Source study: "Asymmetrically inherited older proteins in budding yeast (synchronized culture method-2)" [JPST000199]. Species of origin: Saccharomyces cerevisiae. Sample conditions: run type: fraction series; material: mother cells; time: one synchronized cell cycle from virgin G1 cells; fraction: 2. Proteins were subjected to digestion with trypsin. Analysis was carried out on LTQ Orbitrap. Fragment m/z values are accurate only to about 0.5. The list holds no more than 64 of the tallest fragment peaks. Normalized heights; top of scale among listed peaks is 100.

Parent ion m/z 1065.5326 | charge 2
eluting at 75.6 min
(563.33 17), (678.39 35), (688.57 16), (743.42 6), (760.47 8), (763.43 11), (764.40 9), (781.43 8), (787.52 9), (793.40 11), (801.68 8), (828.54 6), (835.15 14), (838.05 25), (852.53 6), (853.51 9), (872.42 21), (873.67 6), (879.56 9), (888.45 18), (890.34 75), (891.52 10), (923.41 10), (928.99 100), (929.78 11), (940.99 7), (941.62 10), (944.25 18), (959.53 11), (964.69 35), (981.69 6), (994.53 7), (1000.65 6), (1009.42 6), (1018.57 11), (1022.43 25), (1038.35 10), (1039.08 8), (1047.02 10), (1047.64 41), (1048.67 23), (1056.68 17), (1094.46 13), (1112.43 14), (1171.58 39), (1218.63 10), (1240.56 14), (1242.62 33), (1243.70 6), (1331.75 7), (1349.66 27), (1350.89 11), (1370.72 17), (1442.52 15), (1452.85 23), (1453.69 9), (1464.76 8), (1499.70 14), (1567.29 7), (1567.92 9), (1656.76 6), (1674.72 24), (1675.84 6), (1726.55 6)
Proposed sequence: LLQTPIDMSLKPN[Deamidated]DAESEK (confidence 0.99)
Formula: C91H152N22O34S | Theoretical neutral mass: 2129.0562 Da | Matched intensity: 43% | Bond coverage: 10 of 18 | Measured neutral mass: 2129.051 Da
Fragment annotation:
* 563.33 = y5
* 678.39 = y6
* 763.43 = b7-H2O
* 781.43 = b7
* 793.40 = y7
* 838.05 = y15 2+
* 872.42 = y8-H2O
* 888.45 = y16 2+
* 890.34 = y8
* 891.52 = y8 13C
* 981.69 = b9-H2O
* 1018.57 = y9
* 1056.68 = precursor-H2O 2+
* 1094.46 = b10-H2O
* 1112.43 = b10
* 1218.63 = y11
* 1240.56 = b11
* 1331.75 = y12-H2O
* 1349.66 = y12
* 1452.85 = b13
* 1453.69 = b13 13C
* 1464.76 = y13
* 1567.92 = b14
* 1656.76 = y15-H2O
* 1674.72 = y15
* 1675.84 = y15 13C